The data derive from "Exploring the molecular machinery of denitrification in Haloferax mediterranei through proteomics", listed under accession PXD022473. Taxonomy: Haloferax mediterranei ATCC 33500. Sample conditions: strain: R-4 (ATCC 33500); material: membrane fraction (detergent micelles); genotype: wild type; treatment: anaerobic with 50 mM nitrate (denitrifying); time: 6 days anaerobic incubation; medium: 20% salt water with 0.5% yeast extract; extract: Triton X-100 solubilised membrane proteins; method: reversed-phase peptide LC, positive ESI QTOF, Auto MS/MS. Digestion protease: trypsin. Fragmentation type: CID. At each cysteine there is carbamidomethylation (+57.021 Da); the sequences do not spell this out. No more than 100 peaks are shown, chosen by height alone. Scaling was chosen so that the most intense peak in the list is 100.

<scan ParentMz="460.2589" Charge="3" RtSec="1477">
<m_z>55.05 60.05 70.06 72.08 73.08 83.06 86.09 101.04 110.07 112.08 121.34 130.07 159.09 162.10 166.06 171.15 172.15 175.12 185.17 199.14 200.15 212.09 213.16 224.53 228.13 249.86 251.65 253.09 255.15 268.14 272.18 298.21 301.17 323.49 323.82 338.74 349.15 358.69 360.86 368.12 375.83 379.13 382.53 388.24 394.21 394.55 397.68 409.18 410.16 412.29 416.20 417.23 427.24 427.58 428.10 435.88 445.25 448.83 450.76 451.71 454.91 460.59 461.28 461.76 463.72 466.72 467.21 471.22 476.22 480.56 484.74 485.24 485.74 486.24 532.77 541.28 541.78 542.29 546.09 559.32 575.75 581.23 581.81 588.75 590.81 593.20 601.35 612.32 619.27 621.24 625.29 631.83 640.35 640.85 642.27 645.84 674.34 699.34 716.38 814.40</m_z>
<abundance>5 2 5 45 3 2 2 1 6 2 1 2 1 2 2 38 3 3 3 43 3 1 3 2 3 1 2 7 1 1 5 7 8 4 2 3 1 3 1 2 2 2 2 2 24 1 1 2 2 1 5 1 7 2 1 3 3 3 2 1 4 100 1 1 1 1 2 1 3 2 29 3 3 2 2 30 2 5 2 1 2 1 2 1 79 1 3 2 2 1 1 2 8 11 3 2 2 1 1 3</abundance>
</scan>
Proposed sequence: VVVIHDDVNGRR (firm)
Chemical formula: C58H99N21O18 | Monoisotopic mass: 1377.7477 Da | Precursor error: +5.2 ppm | Explained intensity: 56% | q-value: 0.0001 | Stretches of unproven order: H5-D6, G10-R11
Annotated peaks:
- 72.08: immonium V
- 73.08: immonium V 13C
- 110.07: immonium H
- 171.15: a2+
- 175.12: y1+
- 185.17: VI-CO internal
- 199.14: b2+
- 200.15: b2+ 13C
- 213.16: VI internal
- 251.65: y4++
- 253.09: HD internal
- 298.21: b3+
- 358.69: y6++
- 368.12: HDD internal
- 388.24: y3+
- 427.24: y11+++
- 476.22: y8-NH3++
- 484.74: y8++
- 485.24: y8++ 13C
- 532.77: y9-NH3++
- 541.28: y9++
- 541.78: y9++ 13C
- 581.81: y10-H2O++
- 590.81: y10++
- 601.35: y5+
- 631.83: y11-NH3++
- 640.35: y11++
- 640.85: y11++ 13C
- 699.34: y6-NH3+
- 716.38: y6+